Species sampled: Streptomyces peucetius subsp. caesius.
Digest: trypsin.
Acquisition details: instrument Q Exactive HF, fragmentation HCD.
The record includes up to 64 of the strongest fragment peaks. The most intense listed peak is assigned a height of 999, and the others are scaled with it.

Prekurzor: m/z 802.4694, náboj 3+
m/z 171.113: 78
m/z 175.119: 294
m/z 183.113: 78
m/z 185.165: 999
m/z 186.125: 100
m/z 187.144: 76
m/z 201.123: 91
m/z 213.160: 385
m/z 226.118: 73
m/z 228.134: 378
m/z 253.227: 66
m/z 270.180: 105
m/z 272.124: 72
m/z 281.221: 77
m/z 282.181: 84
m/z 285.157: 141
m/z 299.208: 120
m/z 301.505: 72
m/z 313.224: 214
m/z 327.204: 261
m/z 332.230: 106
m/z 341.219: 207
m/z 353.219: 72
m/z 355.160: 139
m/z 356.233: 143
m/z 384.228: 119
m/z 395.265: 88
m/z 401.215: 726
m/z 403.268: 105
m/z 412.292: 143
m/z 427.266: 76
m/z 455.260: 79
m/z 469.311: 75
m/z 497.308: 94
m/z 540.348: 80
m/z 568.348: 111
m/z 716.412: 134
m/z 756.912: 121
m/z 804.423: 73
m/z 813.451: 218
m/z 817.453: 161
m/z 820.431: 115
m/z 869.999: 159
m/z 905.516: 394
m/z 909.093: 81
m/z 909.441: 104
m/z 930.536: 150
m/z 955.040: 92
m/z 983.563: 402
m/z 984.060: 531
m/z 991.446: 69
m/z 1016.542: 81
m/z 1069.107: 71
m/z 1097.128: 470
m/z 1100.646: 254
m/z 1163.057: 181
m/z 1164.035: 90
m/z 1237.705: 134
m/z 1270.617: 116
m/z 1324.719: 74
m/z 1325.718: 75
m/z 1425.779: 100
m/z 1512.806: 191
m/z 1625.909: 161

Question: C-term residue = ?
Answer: The residue is lysine (K).

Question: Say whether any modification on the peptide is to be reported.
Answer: No modifications to list.

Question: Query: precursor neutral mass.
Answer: Take the m/z, subtract 1.00728, multiply what remains by 3, and you get 2404.386 Da.

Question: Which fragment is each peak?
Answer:
  332.230 y3
  403.268 y4
  716.412 y7
  817.453 y8
  930.536 y9
  1100.646 y11
  1237.705 y12
  1324.719 y13
  1425.779 y14
  1512.806 y15
  756.912 y15^2+
  1625.909 y16
  813.451 y16^2+
  869.999 y17^2+
  905.516 y18^2+
  955.040 y19^2+
  983.563 y20^2+
  1097.128 y23^2+
  213.160 b2
  270.180 b3
  327.204 b4
  497.308 b6
  185.165 a2
  299.208 a4
  469.311 a6
  171.113 internal-LG
  183.113 internal-IS-18
  186.125 internal-GK
  201.123 internal-IS
  228.134 internal-LGG
  285.157 internal-GGLG
  341.219 internal-LGGL
  984.060 y20^2+ isotope
  1325.718 y13 isotope

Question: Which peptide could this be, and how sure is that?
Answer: VLGGLGVAIISTSHGLLTGQQAGKK
Confidence: 99%

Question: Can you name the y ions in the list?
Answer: y3, y4, y7, y8, y9, y11, y12, y13, y14, y15, y16, y17, y18, y19, y20 and y23.

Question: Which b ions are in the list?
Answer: b2, b3, b4 and b6.